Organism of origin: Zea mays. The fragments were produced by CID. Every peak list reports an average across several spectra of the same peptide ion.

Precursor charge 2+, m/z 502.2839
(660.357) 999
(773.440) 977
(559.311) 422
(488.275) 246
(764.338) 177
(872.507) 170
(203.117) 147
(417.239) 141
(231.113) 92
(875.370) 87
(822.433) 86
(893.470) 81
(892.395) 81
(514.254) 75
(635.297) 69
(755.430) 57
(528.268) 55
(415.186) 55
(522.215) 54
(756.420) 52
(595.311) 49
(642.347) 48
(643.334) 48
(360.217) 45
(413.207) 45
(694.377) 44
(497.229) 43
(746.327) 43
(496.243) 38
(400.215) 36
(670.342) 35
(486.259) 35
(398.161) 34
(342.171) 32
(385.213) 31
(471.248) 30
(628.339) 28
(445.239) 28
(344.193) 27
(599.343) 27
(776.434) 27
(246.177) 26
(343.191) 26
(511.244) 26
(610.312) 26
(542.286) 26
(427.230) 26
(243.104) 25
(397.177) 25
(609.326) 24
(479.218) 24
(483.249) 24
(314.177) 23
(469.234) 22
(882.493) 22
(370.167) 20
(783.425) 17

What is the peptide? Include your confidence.
- MVITAAGNVK - very strong

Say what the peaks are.
203.12	a2
231.11	b2
243.10	internal-AGN
246.18	y2
342.17	internal-AGNV
343.19	y3-NH3
344.19	b3
360.22	y3
400.22	y4-NH3
417.24	y4
427.23	b4-H2O
445.24	b4
471.25	y5-NH3
488.28	y5
542.29	y6-NH3
559.31	y6
642.35	y7-H2O
643.33	y7-NH3
660.36	y7
755.43	y8-H2O
756.42	y8-NH3
773.44	y8
872.51	y9

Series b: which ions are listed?
b2, b3 and b4.

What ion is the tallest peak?
The ion y7 gives the peak at m/z 660.357; it corresponds to the last 7 residues (TAAGNVK), charge 1+.

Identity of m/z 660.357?
The peak at m/z 660.357 is the ion y7, which here means the last 7 residues (TAAGNVK), charge 1+.

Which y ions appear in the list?
y2, y3, y4, y5, y6, y7, y8 and y9.